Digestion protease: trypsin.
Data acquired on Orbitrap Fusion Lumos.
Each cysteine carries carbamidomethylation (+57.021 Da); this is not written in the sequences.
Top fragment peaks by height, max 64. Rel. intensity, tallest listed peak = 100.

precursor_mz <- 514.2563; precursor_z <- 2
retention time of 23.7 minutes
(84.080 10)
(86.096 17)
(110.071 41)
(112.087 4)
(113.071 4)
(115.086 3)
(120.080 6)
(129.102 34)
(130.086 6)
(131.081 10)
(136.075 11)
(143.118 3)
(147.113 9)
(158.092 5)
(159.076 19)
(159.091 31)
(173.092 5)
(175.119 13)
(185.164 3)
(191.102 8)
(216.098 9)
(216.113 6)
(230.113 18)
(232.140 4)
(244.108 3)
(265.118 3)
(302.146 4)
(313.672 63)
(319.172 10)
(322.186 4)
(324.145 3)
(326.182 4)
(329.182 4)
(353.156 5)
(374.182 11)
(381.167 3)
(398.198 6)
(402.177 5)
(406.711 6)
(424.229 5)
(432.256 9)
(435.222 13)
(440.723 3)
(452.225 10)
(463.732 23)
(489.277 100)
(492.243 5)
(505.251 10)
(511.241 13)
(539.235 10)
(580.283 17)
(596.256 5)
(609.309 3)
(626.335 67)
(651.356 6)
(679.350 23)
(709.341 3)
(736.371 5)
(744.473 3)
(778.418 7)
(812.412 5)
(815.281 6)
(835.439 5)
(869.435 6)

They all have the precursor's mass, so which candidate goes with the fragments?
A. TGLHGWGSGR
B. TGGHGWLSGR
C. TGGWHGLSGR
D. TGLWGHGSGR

C
For the b and y ions, the match counts are 8 for A, 14 for B, 18 for C and 8 for D.

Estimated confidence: confident, 99%
Annotation:
489.277 → y5
626.335 → y6
313.672 → y6²⁺
110.071 → immonium H
159.091 → immonium W
463.732 → y9²⁺
159.076 → b2
86.096 → immonium L/I
511.241 → a5
435.222 → y8²⁺
175.119 → y1
374.182 → a4
319.172 → y3
131.081 → a2
539.235 → b5
505.251 → precursor-H2O²⁺
216.098 → b3
432.256 → y4
216.113 → internal GW-CO
398.198 → y7-NH3²⁺
406.711 → y7²⁺
869.435 → y8
402.177 → b4
812.412 → y7
158.092 → y1-NH3
596.256 → b6
232.140 → y2
112.087 → immonium R-NH3
302.146 → y3-NH3
609.309 → y6-NH3
324.145 → internal WH
244.108 → internal GW
709.341 → b7
381.167 → internal GWH